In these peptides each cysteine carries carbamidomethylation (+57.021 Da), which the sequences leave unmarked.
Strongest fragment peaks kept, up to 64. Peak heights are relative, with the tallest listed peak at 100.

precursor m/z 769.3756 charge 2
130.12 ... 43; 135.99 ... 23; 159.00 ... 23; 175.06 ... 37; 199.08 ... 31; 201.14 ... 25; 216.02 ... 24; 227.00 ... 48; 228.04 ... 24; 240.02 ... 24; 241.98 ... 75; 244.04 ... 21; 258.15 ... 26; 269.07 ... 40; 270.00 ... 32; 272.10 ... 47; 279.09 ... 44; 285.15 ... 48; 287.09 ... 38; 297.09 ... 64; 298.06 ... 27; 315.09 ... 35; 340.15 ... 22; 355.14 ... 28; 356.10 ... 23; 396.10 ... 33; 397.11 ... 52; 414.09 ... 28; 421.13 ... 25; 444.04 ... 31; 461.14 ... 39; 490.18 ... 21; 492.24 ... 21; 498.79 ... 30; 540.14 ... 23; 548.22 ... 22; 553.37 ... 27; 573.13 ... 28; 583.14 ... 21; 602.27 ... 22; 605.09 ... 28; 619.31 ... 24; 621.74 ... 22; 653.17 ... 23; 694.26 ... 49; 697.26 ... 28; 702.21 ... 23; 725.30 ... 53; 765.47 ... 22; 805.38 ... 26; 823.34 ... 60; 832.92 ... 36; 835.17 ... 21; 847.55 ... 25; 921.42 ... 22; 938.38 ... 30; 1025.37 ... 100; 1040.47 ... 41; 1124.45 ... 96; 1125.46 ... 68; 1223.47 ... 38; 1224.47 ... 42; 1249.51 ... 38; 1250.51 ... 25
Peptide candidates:
1. QWVVSDESWFVR (99%)
Backbone bonds with an ion: 8 of 11; Protein: Putative signal transduction protein with Nacht domain (Tery_2632, Q111J7); Order not fixed by the main ion series: Q1-W2, S8-W9, F10-V11
Peak annotations:
* 1025.37 = y8
* 1124.45 = y9
* 1125.46 = y9+i
* 297.09 = b2-H2O
* 823.34 = y6
* 397.11 = b3-NH3
* 694.26 = y5
* 287.09 = a2
* 1223.47 = y10
* 175.06 = y1
* 315.09 = b2
* 396.10 = b3-H2O
* 938.38 = y7
* 414.09 = b3
* 697.26 = b6-H2O
* 805.38 = y6-H2O
* 421.13 = y3
* 159.00 = imm W
* 921.42 = y7-NH3
* 583.14 = b5-NH3

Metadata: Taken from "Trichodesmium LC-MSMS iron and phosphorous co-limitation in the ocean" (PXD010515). The origin of the sample is Trichodesmium erythraeum IMS101. The enzyme used for digestion was trypsin. Mass spectrometer: Orbitrap Fusion. Fragments were measured at unit resolution, so match them within 0.5 m/z.